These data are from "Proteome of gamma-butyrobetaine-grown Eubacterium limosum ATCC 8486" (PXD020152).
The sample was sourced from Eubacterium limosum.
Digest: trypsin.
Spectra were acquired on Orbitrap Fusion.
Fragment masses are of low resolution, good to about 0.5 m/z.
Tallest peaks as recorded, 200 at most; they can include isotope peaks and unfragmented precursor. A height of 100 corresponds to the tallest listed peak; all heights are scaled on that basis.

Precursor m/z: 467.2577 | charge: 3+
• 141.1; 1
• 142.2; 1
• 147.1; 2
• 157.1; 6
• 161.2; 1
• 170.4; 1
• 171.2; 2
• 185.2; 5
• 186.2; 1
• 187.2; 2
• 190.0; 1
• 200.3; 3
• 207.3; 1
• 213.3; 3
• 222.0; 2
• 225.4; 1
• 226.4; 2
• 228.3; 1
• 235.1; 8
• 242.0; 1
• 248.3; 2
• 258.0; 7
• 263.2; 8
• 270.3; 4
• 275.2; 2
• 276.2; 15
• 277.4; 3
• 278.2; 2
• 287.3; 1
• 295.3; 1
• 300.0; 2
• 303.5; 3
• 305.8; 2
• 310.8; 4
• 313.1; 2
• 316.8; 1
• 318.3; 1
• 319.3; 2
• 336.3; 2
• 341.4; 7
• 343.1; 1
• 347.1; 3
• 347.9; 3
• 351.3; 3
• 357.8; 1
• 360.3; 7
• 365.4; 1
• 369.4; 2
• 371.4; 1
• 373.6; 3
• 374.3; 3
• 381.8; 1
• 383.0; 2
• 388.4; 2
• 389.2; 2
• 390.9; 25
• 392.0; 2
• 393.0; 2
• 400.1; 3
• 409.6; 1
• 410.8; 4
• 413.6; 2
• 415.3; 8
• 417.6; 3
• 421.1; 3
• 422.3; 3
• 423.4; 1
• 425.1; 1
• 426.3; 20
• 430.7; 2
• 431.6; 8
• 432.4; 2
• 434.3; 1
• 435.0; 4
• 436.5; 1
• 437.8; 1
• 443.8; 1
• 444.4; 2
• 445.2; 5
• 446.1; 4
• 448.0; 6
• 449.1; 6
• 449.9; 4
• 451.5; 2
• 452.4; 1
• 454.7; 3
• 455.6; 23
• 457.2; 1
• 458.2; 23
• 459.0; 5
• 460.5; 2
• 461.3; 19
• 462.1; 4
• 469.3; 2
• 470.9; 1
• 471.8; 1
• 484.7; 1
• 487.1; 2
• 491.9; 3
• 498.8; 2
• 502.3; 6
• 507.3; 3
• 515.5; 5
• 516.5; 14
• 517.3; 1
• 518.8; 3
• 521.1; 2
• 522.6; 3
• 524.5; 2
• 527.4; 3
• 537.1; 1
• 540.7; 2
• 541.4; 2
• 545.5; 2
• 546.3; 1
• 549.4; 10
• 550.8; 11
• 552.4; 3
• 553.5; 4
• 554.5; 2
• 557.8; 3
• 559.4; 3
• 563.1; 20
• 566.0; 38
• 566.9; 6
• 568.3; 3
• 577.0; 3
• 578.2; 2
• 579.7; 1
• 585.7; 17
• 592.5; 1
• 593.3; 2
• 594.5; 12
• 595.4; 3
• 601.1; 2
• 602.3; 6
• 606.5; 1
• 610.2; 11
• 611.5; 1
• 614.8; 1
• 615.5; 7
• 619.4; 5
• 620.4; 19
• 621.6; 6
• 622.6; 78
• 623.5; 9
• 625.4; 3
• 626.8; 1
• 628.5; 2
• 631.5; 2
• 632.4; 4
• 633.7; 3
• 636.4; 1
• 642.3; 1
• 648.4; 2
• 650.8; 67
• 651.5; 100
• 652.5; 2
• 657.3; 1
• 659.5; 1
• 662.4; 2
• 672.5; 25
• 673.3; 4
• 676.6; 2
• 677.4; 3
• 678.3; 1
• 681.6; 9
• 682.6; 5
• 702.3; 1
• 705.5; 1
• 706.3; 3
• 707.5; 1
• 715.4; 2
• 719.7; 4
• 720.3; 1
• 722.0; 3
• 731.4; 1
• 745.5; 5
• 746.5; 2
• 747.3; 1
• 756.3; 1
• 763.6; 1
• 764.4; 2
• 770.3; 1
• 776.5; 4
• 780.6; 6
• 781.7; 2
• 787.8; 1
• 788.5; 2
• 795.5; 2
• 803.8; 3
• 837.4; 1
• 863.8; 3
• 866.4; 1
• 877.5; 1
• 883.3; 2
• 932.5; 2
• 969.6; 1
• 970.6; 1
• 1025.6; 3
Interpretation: VGLVVHGLSFDEK
Confidence: firm
Mass error: +0.4 ppm | Intensity explained: 31% | Backbone bonds with an ion: 8 of 12 | Order not fixed by the main ion series: V5-G7, S9-F10, E12-K13
Fragment ions:
b2 157.1
y2 276.2
b4 369.4
y3 390.9
y3 M+1 392.0
y8-NH3++ or y8-H2O++ 458.2
p-H2O+++ 461.3
y9++ 516.5
b11++ 563.1
y10++ 566.0
y11++ 622.6
y5 625.4
y12++ 650.8
b7 662.4